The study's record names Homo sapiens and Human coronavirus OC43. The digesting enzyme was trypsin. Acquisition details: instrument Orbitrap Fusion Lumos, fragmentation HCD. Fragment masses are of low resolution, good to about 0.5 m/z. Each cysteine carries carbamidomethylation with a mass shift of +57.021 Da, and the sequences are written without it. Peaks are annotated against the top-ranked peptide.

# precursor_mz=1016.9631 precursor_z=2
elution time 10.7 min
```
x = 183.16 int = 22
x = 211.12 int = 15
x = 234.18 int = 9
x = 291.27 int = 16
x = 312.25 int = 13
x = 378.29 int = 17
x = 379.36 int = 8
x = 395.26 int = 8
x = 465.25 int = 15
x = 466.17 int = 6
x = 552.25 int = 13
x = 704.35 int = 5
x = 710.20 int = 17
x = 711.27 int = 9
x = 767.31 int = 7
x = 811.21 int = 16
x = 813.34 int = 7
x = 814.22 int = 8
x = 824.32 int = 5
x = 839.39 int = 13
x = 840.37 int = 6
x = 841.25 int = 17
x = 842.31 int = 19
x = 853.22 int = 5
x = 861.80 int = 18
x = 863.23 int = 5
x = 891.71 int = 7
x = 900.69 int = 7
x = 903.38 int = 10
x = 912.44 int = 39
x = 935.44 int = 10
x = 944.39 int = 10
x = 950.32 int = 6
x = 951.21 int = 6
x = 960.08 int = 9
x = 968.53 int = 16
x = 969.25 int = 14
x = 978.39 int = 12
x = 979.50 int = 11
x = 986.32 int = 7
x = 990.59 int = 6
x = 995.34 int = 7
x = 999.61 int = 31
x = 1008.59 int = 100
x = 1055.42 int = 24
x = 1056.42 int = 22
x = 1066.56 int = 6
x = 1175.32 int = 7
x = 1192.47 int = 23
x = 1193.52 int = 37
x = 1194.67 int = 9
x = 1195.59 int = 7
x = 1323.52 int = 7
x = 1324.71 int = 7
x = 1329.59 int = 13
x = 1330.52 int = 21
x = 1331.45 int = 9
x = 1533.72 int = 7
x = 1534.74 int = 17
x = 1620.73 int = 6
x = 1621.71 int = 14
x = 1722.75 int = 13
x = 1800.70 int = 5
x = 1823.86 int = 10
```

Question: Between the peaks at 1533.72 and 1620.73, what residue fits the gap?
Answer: They sit 87.01 apart, and that matches serine (S) (residue mass 87.03).

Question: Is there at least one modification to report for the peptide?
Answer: Nope.

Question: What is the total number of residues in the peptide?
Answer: Length: 20 residues.

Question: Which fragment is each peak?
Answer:
mz,ion
183.16,a2
211.12,b2
234.18,y2
291.27,y3
312.25,b3
378.29,y4
395.26,b4-H2O
465.25,y5
552.25,y6
704.35,b7
710.20,y8
711.27,y8 isotope
767.31,y15^2+
811.21,y16^2+
813.34,a8
824.32,b8-NH3
839.39,y9
840.37,y9 isotope
841.25,b8
861.80,y17^2+
900.69,b18^2+
968.53,y10 or y19^2+
978.39,b9
1055.42,y11
1192.47,y12
1323.52,b12
1324.71,b12 isotope
1329.59,y13
1533.72,y15
1620.73,y16

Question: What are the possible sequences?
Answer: PLTTSGFHHSEEGTSSSGSK (99%)

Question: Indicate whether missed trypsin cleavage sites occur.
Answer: The peptide contains none.

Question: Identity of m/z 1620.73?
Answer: m/z 1620.73 is due to y16, that is, the last 16 residues (SGFHHSEEGTSSSGSK), charge 1+.